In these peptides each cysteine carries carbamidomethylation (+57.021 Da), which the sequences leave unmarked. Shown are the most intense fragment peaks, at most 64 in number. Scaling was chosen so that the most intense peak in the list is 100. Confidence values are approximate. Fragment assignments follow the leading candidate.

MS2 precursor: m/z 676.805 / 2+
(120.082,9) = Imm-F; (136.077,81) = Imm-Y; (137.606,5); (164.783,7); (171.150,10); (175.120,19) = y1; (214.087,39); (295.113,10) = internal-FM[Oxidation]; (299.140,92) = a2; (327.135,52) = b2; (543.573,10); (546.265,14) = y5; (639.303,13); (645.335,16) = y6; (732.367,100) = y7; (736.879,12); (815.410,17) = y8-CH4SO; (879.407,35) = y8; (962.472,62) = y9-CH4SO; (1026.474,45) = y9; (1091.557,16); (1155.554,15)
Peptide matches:
* YYFM[Oxidation]SVNAADR (confident, 99%)
Calculated monoisotopic mass: 1351.5867 Da; Cleavages seen: 6 of 10; Protein: Mediator of RNA polymerase II transcription subunit 14 (MED14, O60244); Organism: Homo sapiens

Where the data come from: Sample source (organism): Homo sapiens. The protease used was trypsin. Fragmentation used: HCD.